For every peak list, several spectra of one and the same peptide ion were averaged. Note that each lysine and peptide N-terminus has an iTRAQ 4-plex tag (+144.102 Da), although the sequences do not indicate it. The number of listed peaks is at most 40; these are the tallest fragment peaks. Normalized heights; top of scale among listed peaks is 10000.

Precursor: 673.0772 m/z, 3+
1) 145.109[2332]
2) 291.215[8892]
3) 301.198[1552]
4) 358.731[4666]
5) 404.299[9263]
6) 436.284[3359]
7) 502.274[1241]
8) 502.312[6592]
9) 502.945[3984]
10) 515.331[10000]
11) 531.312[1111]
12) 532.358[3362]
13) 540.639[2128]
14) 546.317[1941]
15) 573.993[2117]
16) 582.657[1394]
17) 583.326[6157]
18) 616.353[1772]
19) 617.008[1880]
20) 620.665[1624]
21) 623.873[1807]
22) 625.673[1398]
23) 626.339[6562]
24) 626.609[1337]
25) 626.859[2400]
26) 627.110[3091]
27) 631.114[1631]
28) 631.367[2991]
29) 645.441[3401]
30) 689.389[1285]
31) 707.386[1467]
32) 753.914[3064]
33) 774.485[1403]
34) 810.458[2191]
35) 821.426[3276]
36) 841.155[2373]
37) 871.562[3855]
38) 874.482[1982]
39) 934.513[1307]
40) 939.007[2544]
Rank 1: YGTLQNIVIPKPNK - 0.99
Modified residues: only the fixed ones
Chemical formula: C85[13C]9H157N22[15N]3O23
Monoisotopic mass: 2016.2097 Da
Intensity explained: 25%
Stretches of unproven order: Y1-Q5, V8-I9, P10-K11, P12-N13
Annotated peaks: [(291.215, "y1+"), (502.312, "y3+"), (871.562, "y5+"), (436.284, "y5++"), (707.386, "b5+"), (821.426, "b6+"), (934.513, "b7+"), (145.109, "whole tag")]

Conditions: The specimen is from Plasmodium falciparum. Peptide fragmentation: HCD.